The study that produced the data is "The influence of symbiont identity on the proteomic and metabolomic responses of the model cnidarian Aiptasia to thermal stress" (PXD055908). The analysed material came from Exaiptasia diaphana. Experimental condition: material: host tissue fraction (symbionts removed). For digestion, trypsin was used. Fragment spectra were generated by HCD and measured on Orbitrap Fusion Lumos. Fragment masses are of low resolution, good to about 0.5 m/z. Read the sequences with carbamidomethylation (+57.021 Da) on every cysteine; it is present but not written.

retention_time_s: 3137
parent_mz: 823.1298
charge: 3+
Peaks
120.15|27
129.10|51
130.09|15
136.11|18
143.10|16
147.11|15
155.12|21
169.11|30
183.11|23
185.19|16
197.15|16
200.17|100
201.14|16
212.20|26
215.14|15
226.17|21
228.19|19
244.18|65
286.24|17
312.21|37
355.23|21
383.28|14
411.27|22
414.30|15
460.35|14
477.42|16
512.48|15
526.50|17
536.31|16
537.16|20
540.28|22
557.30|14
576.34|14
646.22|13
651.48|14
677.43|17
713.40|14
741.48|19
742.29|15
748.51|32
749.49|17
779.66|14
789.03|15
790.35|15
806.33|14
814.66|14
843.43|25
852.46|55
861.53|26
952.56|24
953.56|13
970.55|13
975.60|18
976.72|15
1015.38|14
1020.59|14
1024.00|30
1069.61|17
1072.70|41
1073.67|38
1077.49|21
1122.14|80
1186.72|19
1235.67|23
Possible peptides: {"ALKEEGIQTVLVNPNIATVQTTK": "99%"}
Theoretical neutral mass: 2466.3694 Da
Share of listed intensity explained: 32%
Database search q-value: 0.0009
Protein: Aspartate carbamoyltransferase (A0A913WYG0)
Protein positions: 301-323
Species: Exaiptasia diaphana
Observed mass: 2466.368 Da
Order not shown by the fragments: A1-L2, K3-E5, G6-I7, Q8-T9, L11-V12, Q20-T22
Fragment matches: 852.46 b8-NH3 | 129.10 y1-H2O | 1072.70 y10 | 748.51 y7 | 861.53 y8 | 952.56 b9-H2O | 537.16 y10^2+ | 1186.72 y11 | 741.48 b7 | 975.60 y9 | 286.24 b5^2+ | 677.43 y6 | 1069.61 b10 | 477.42 y4 | 185.19 b2 | 414.30 a4 | 147.11 y1 | 460.35 y4-NH3 | 576.34 y5 | 970.55 b9 | 953.56 b9-H2O isotope